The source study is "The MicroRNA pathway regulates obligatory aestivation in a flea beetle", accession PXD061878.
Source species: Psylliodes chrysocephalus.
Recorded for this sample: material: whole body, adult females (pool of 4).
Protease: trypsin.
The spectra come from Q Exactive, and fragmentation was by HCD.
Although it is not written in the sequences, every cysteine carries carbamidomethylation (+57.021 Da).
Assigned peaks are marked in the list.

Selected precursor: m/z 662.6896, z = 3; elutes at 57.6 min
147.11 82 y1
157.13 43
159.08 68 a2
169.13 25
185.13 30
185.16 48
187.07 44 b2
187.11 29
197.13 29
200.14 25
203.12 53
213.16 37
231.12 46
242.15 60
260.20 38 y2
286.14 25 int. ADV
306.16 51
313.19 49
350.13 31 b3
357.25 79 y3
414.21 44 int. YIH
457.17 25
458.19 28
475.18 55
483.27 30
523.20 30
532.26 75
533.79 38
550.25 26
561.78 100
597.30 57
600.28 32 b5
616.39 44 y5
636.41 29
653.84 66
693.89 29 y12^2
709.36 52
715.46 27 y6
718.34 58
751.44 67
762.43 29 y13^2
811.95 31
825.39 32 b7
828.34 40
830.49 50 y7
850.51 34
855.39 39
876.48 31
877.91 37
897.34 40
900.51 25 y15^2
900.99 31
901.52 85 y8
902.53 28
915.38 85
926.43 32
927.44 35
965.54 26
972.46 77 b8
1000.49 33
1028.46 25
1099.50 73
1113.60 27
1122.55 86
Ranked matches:
1) DAYIHPQFIADVMKPLK | 0.99
Mods: none
Calculated monoisotopic mass: 1985.0445 Da
Matched intensity: 30%
Bonds covered: 13 of 16
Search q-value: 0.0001
Organism: Psylliodes chrysocephalus
Observed mass: 1985.047 Da
Residues whose order the peaks leave open: D1-A2, P6-Q7, M13-K14